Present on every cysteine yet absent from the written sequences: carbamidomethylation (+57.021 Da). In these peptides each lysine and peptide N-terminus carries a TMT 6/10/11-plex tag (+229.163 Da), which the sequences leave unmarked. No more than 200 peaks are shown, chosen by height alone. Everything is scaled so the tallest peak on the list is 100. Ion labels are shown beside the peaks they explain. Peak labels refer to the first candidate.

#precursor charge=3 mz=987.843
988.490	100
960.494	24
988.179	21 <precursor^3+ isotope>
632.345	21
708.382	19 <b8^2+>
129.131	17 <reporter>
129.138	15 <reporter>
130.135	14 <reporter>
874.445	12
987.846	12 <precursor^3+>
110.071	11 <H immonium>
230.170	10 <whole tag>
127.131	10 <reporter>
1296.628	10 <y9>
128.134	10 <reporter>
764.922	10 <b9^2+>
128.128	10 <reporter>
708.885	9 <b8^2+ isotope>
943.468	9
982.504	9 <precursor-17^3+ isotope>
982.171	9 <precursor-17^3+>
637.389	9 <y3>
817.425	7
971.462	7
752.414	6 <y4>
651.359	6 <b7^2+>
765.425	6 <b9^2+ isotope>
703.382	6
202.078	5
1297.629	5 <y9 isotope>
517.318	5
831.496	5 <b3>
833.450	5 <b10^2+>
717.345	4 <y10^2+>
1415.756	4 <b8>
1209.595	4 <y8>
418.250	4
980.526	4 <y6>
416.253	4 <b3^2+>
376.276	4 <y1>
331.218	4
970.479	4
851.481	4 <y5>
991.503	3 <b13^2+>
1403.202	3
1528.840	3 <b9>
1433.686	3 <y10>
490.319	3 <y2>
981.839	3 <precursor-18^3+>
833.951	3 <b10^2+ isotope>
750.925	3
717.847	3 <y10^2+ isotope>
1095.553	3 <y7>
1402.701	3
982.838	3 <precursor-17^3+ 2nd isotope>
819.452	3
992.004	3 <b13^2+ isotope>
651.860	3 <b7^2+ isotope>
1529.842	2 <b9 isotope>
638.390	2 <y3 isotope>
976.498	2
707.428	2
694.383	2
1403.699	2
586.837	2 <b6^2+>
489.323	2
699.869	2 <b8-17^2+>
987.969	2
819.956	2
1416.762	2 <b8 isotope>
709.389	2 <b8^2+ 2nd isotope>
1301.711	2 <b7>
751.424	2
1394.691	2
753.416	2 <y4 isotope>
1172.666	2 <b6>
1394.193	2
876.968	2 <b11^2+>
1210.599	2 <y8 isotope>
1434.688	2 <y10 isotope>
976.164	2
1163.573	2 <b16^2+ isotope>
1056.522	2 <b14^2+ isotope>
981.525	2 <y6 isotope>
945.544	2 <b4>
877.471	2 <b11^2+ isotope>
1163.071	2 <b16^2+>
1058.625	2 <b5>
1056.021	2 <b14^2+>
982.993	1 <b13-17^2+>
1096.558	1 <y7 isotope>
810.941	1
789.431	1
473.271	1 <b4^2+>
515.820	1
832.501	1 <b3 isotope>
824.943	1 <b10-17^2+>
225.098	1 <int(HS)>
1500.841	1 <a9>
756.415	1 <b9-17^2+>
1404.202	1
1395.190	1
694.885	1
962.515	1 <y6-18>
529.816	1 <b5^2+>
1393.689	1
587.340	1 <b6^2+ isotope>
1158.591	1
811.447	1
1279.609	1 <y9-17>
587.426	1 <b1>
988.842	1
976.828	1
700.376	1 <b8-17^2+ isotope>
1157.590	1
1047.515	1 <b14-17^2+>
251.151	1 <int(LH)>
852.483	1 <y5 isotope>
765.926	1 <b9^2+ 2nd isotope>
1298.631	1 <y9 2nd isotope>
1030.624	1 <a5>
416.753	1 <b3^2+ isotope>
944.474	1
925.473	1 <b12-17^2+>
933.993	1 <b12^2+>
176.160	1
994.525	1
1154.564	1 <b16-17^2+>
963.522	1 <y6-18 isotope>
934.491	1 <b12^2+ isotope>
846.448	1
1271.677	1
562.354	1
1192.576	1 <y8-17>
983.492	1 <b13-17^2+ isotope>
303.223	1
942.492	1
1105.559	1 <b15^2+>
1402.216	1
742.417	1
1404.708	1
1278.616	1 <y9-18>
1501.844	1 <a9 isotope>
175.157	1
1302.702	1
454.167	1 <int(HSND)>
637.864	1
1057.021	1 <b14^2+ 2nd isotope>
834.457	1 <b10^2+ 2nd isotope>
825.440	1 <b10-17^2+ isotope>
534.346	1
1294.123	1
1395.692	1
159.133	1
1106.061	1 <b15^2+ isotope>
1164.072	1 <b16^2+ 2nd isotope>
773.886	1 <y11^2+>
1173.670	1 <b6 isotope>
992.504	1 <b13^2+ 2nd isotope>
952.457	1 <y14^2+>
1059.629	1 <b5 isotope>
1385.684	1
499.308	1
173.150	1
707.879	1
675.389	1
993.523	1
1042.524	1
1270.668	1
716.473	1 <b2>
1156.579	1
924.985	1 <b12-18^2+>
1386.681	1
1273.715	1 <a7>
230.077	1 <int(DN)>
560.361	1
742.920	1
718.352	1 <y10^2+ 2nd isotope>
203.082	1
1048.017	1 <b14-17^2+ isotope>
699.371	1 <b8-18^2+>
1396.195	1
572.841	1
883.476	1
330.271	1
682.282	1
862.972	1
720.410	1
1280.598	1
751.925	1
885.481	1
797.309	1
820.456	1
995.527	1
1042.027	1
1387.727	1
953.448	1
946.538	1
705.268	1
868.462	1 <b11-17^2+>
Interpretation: KEDNINENLHSNDEVDFNK
Probability: 99%
Modified residues: only the fixed ones | Molecular formula: C118[13C]12H204N31[15N]3O44 | Backbone bonds with an ion: 18 of 18 | Order taken from the database: none

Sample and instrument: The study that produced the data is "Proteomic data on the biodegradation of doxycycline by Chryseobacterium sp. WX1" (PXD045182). Species: Chryseobacterium sp. P567. Sample details: strain: WX1; material: cells; time: 24 h; medium: doxycycline degradation medium. Proteolysis was carried out with trypsin. The fragmentation method was HCD, and the measurements were made on Orbitrap Exploris 480.